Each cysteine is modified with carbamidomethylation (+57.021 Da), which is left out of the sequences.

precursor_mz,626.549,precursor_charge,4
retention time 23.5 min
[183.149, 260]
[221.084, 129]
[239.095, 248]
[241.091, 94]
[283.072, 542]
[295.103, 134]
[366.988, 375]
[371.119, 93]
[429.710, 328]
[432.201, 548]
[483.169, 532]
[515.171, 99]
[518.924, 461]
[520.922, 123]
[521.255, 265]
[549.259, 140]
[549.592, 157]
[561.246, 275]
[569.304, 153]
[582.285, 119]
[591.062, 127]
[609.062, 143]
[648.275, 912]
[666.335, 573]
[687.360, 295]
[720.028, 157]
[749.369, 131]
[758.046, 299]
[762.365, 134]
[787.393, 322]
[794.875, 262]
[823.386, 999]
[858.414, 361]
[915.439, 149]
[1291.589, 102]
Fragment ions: {"y3": 432.201, "y4": 561.246, "y5": 648.275, "y7": 858.414, "y7 2+": 429.710, "y8": 915.439, "b5": 569.304, "b12 2+": 666.335, "b14 2+": 794.875, "b15 2+": 823.386, "b15 3+": 549.259, "b15 3+ isotope": 549.592}
Candidate peptides:
* RPVSEPHRPMSGPCGPISEPCR (0.90)
Modifications: only the fixed ones
Elemental formula: C103H167N35O32S3
Share of listed intensity explained: 48%
Bond coverage: 7 of 21
Observed mass: 2502.167 Da

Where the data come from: The enzyme used for digestion was trypsin. Spectra were acquired by HCD fragmentation; the instrument was Orbitrap Fusion Lumos.